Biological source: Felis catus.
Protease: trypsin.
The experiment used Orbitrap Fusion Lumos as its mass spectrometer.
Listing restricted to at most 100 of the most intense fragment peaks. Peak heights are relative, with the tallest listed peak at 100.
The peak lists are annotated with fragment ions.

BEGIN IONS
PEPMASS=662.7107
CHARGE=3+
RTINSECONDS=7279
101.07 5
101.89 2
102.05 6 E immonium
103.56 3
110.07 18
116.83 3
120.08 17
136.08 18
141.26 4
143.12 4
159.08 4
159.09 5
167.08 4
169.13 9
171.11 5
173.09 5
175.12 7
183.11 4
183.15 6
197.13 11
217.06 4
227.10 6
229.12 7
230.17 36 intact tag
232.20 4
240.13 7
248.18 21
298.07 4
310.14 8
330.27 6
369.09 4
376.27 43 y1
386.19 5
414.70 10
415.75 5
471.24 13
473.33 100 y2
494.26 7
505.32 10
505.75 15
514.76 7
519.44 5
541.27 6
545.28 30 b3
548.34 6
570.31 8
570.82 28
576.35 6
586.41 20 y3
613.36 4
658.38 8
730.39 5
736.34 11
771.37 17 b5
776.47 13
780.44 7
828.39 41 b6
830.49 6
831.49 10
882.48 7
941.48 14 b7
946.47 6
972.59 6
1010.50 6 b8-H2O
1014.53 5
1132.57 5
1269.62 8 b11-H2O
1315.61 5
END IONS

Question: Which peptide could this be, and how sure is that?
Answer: [TMT6plex]-DAEPEGLSASTLLPK[TMT6plex] (secure, 99%)

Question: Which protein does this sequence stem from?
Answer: PRA1 family protein (RABAC1, A0ABI7ZT15), residues 10 to 24.

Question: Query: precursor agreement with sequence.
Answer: We calculate m/z 662.7102, so the error is +0.8 ppm.

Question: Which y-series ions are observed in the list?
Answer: y1, y2 and y3.